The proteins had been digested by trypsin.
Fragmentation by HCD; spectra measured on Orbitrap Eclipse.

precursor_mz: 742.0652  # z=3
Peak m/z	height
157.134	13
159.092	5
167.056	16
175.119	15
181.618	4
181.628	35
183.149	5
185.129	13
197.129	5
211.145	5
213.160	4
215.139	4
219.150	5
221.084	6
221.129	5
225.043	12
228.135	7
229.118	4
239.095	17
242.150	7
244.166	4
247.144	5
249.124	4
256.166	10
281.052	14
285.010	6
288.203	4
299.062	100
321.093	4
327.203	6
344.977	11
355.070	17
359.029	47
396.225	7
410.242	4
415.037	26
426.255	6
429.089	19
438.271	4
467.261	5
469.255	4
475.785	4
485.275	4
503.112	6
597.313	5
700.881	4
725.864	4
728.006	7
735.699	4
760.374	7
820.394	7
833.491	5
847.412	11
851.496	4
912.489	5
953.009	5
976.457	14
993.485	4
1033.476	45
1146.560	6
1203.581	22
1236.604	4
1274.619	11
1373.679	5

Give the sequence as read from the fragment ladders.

The precursor sits at m/z 742.0652 with charge 3+, so the neutral mass is 2223.174 Da.

y series, read from the C-terminus, beginning at water plus a proton (19.018):
y1 175.119: +156.101 = R
y3 469.255: +294.136 = perhaps F + F
y4 597.313: +128.058 = Q
y5 760.374: +163.061 = Y
y6 847.412: +87.038 = S
y7 976.457: +129.045 = E
y8 1033.476: +57.019 = G
y9 1146.560: +113.084 = L/I
y10 1203.581: +57.021 = G
y11 1274.619: +71.038 = A
y12 1373.679: +99.060 = V
From the last y ion to the intact peptide (MH+): 850.50 = a gap, left open

b fragments, read from the N-terminus, starting with one proton (1.007):
b2 185.129: +184.122 = possibly A + L/I
b3 256.166: +71.037 = A
b4 327.203: +71.037 = A
b6 485.275: +158.072 = possibly A + S, or G + T
b? 851.496: +366.221 = a gap, left open

So far the sequence reads (184.122 Da)AA(158.072 Da)(366.221 Da)VAGLGESYQ(294.136 Da)R, with masses in place of the unread parts. Mass does not tell L from I, so L stands for either.

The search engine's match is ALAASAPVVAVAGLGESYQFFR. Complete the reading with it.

184.122 Da is AL, whose residues add up to 184.121.
158.072 Da is SA, whose residues add up to 158.069.
366.221 Da is PVVA, whose residues add up to 366.227.
294.136 Da is FF, whose residues add up to 294.137.
The peptide's calculated mass is 2223.169 Da.

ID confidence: very high, 99%
Peaks accounted for:
175.119 y1 +R
469.255 y3 +FF
597.313 y4 +Q
760.374 y5 +Y
847.412 y6 +S
976.457 y7 +E
1033.476 y8 +G
1146.560 y9 +L
1203.581 y10 +G
1274.619 y11 +A
1373.679 y12 +V
185.129 b2 +AL
256.166 b3 +A
327.203 b4 +A
485.275 b6 +SA
851.496 b10
396.225 b5-H2O
467.261 b6-H2O
833.491 b10-H2O
157.134 a2
228.135 internal-VAG
242.150 internal-AVA